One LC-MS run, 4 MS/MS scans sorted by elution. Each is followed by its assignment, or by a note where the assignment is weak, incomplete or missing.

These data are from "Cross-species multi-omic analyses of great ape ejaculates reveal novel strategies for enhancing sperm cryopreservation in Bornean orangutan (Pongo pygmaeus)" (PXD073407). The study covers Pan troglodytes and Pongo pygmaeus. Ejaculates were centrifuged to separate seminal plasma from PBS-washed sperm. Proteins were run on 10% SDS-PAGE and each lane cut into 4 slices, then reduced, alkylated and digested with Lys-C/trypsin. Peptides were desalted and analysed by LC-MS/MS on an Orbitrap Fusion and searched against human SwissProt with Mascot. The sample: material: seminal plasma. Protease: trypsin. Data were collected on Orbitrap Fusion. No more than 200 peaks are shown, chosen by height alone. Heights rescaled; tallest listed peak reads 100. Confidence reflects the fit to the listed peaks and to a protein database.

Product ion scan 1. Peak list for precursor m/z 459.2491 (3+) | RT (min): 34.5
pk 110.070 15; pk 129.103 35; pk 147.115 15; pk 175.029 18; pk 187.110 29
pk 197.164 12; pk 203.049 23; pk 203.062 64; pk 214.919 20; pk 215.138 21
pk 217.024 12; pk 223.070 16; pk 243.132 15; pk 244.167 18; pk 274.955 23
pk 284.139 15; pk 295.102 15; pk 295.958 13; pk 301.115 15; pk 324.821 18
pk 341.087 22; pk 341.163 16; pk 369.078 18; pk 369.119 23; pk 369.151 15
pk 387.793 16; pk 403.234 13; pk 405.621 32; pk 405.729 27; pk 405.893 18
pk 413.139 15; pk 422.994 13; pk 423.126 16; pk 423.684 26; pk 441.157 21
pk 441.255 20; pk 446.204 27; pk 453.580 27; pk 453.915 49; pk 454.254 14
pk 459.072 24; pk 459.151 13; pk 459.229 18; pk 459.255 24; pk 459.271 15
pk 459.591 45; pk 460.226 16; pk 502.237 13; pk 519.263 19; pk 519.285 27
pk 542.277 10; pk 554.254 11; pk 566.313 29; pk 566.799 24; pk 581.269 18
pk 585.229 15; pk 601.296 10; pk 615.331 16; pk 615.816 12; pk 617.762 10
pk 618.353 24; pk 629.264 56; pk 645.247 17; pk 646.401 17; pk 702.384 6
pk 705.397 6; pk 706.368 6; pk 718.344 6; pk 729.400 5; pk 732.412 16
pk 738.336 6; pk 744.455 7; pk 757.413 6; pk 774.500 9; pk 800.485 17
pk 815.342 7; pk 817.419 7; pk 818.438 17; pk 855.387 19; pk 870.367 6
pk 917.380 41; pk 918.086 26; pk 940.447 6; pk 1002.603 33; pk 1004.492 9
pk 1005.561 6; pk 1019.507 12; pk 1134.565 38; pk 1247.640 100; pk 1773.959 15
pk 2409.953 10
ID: KIIIHNFDIPK with a calcium ion in place of two protons (+37.947 Da) (unlocalised) [tentative, 50%]
Neutral mass: 1374.725 Da
Peak labels:
ion	m/z
y10	1247.640
y9	1134.565
y1-H2O	129.103
precursor-NH3^3+	453.580
precursor^3+	459.255
b9^2+	566.799
y2	244.167
b10^2+	615.331
y1	147.115
immonium H	110.070
y8-H2O^2+	502.237
y10-NH3^2+	615.816
b8	1019.507

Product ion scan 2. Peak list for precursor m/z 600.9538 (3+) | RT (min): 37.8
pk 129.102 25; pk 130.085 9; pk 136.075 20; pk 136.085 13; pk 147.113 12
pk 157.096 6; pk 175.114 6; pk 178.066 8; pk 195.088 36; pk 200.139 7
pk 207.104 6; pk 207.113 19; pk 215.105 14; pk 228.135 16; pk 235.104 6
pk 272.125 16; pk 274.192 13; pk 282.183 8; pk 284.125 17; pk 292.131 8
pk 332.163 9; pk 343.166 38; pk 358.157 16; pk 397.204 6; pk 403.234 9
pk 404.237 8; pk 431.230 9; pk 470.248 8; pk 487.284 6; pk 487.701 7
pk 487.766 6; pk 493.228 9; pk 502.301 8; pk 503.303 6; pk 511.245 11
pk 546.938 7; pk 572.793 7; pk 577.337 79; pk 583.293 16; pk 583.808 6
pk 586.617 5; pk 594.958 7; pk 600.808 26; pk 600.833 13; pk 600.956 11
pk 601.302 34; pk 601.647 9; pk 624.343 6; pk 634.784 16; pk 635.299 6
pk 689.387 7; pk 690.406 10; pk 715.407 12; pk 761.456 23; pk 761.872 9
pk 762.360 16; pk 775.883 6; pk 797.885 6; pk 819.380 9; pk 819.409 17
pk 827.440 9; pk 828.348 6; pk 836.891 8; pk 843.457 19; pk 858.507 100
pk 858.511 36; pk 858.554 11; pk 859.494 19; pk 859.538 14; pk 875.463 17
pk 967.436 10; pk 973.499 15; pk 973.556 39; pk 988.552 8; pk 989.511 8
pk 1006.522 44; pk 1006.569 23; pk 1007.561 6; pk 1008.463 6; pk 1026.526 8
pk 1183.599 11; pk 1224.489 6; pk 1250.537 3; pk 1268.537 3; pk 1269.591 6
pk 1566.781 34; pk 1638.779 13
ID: YAGLKPGELPTC[Carbamidomethyl]ESLK with a potassium ion in place of a proton (+37.956 Da); the site is not settled [tentative, 40%]
Neutral mass: 1799.840 Da
Peak labels:
ion	m/z
y14	1566.781
y1-H2O	129.102
immonium Y	136.075
a2	207.113
y15^2+	819.409
y11^2+	634.784
y1	147.113
precursor^3+	600.956
y8-H2O	967.436
y1-NH3	130.085
y8^2+	493.228
b15-NH3^2+	819.380
b3	292.131
precursor-H2O^3+	594.958
b2	235.104
y11-H2O	1250.537
y11	1268.537

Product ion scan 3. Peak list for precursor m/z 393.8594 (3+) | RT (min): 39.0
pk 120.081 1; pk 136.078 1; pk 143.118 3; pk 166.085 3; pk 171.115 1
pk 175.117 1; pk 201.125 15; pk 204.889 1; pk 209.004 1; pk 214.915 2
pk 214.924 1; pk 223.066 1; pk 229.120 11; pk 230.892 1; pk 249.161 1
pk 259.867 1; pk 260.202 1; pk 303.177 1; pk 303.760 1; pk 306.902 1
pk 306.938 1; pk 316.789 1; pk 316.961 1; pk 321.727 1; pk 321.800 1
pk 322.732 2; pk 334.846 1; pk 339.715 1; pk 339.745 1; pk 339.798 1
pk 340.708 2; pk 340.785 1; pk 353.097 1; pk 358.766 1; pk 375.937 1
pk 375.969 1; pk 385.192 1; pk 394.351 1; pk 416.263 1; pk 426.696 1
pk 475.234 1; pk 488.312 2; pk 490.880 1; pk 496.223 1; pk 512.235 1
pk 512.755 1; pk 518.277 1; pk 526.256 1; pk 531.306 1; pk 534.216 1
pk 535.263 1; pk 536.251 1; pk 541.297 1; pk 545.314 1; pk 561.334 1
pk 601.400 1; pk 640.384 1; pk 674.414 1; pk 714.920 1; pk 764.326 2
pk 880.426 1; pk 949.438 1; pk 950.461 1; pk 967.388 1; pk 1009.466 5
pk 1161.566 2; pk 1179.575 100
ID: unidentified
Neutral mass: 1178.556 Da

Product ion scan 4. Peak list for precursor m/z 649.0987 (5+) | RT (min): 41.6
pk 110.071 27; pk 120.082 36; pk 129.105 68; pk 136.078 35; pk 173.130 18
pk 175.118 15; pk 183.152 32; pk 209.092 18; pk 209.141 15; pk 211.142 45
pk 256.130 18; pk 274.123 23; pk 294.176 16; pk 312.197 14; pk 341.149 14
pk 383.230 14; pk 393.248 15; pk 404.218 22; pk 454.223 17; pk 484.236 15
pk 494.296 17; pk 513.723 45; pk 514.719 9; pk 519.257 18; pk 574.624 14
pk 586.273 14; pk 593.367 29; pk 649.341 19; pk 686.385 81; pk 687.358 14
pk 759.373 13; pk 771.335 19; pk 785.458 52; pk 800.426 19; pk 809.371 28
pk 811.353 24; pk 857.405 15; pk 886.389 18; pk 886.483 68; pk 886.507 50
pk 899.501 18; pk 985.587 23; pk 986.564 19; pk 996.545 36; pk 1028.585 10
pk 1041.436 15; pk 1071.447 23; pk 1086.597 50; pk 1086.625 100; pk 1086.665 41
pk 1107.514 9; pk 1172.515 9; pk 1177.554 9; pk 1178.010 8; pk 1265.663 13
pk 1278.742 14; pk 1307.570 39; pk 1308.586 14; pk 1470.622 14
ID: GKQQTESKGSFSIQ[Deamidated]YTYHVDANDHDQTR [tentative, 50%]; GKQQTESKGSFSIQYTYHVDANDHDQTR at M+1 [doubtful, 25%]; GKQQ[Deamidated]TESKGSFSIQYTYHVDANDHDQTR [doubtful, 5%]; GKQ[Deamidated]QTESKGSFSIQYTYHVDANDHDQTR [doubtful, 5%]
The 1 Da shift has two readings: isotope or deamidation.
Neutral mass: 3240.457 Da
Peak labels (top candidate):
ion	m/z
y11	1307.570
immonium F	120.082
immonium Y	136.078
immonium H	110.071
y9	1071.447
y3	404.218
y6	771.335
y4	519.257
y1	175.118
y22^3+	857.405
y12	1470.622
b7	759.373
y20^2+	1178.010